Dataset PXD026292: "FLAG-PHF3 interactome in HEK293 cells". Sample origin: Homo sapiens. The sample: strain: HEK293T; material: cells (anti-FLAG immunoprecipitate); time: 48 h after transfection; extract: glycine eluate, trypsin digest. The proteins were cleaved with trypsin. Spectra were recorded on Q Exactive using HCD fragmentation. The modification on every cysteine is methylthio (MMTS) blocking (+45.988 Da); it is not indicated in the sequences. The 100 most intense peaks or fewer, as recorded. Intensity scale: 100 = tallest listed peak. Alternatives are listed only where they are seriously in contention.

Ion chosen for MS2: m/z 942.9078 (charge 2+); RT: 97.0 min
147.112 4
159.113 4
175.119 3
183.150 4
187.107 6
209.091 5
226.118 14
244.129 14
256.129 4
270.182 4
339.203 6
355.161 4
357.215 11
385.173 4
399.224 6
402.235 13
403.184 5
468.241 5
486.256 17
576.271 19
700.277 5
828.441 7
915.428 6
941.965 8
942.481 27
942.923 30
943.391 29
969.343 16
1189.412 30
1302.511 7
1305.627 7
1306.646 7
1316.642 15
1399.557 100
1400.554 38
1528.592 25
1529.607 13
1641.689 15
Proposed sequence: N[+0.9840]KIEPLGYCEDAESNR - highly likely, 95%
Chemical formula: C77H121N21O30S2
Calculated monoisotopic mass: 1883.8030 Da
Precursor error: -1.0 ppm
Share of listed intensity explained: 63%
Backbone bonds with an ion: 8 of 15
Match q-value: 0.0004
Source protein: PHD finger protein 3 (PHF3, Q92576)
Species: Homo sapiens
Order not shown by the fragments: N1-K2, G7-Y8, C9-D11, A12-N15
Assignments:
175.119  y1
226.118  b2-H2O
244.129  b2
339.203  b3-H2O
357.215  b3
468.241  b4-H2O
486.256  b4
576.271  y5
700.277  y12++
969.343  y8
1189.412  y10
1302.511  y11
1399.557  y12
1400.554  y12 isotope
1528.592  y13
1529.607  y13 isotope
1641.689  y14